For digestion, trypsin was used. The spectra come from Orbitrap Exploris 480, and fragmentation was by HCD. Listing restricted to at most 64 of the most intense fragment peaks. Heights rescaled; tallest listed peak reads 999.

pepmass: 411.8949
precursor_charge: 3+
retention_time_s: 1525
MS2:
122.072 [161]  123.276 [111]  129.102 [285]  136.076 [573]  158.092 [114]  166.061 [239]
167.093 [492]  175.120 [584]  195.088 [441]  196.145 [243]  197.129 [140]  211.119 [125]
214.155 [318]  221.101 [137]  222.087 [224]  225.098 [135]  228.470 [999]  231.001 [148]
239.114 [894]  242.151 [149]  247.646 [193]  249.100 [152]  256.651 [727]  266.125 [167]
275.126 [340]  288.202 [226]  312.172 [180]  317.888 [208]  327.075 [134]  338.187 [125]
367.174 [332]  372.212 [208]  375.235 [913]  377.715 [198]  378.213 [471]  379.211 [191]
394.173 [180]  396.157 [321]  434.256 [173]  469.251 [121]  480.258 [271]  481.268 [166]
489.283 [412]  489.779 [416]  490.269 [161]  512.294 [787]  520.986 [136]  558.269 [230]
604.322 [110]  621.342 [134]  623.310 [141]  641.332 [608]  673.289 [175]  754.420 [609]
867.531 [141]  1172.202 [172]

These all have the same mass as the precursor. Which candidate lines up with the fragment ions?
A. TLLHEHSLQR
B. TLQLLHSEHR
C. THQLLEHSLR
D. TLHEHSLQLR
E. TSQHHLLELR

Which one? C, THQLLEHSLR. Matched fragment ions of the b and y series: 1 for A, 2 for B, 12 for C, 2 for D and 2 for E.

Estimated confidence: 99%
Peak annotations:
| m/z | ion |
|---|---|
| 375.235 | y3 |
| 239.114 | b2 |
| 512.294 | y4 |
| 256.651 | y4 2+ |
| 754.420 | y6 |
| 641.332 | y5 |
| 175.120 | y1 |
| 378.213 | y9 3+ |
| 489.779 | y8-NH3 2+ |
| 489.283 | y8-H2O 2+ |
| 367.174 | b3 |
| 214.155 | int QL-CO |
| 480.258 | b4 |
| 288.202 | y2 |
| 377.715 | y6 2+ |
| 247.646 | y4-H2O 2+ |
| 379.211 | int HQL |
| 312.172 | y5-H2O 2+ |
| 434.256 | y7 2+ |
| 266.125 | int HQ |
| 242.151 | int QL |
| 221.101 | b2-H2O |
| 225.098 | int HS |
| 211.119 | a2 |
| 158.092 | y1-NH3 |